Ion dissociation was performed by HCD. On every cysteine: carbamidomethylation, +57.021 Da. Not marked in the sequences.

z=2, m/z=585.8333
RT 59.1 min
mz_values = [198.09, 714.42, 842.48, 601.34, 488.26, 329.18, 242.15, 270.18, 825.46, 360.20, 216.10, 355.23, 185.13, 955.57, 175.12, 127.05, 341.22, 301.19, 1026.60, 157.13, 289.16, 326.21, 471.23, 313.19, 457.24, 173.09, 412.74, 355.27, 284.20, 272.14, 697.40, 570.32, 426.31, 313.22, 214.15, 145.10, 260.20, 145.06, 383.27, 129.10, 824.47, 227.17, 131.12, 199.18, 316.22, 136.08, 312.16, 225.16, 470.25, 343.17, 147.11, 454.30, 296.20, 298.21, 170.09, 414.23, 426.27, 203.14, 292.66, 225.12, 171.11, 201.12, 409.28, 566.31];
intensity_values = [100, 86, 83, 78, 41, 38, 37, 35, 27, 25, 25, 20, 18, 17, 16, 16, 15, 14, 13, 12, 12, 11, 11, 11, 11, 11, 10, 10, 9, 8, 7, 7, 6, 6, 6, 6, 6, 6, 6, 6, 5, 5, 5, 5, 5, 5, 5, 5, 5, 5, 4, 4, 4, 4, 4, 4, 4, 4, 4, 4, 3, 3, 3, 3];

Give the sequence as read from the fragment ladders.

Precursor record: m/z 585.8333 | charge 2+ | neutral mass 1169.652 Da.

y series from the C-terminal end, starting value H2O + H+ (19.018):
y1 175.12: +156.10 = R
y2 289.16: +114.04 = N
y3 360.20: +71.04 = A
y4 488.26: +128.06 = Q
y5 601.34: +113.08 = L/I
y6 714.42: +113.08 = L/I
y7 842.48: +128.06 = Q
y8 955.57: +113.09 = L/I
y9 1026.60: +71.03 = A
Final y -> MH+: 144.06 = possibly G + S

b fragments, read from the N-terminus, starting with one proton (1.007):
b 145.06: +144.05 = possibly G + S
b 216.10: +71.04 = A
b 329.18: +113.08 = L/I
b 457.24: +128.06 = Q
b 570.32: +113.08 = L/I

From these steps alone: [144.05]ALQLLQANR. Leu and Ile weigh the same, so both are written L.

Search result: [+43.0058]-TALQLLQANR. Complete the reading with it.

Gap 144.05 -> [+43.0058]-T (144.053)
The whole peptide comes to 1169.652 Da, against 1169.652 measured.

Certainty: 99%
Peak labels: 145.06 is b1; 157.13 is internal-AL-CO; 175.12 is y1; 185.13 is internal-AL; 198.09 is b2-H2O; 199.18 is internal-LL-CO; 214.15 is internal-LQ-CO; 216.10 is b2; 227.17 is internal-LL; 242.15 is internal-LQ; 272.14 is y2-NH3; 289.16 is y2; 292.66 is y5-NH3++; 301.19 is a3; 313.19 is internal-ALQ; 329.18 is b3; 343.17 is y3-NH3; 355.23 is internal-LQL; 360.20 is y3; 426.27 is internal-ALQL; 457.24 is b4; 470.25 is y4-H2O; 471.23 is y4-NH3; 488.26 is y4; 570.32 is b5; 601.34 is y5; 697.40 is y6-NH3; 714.42 is y6; 825.46 is y7-NH3; 842.48 is y7; 955.57 is y8; 1026.60 is y9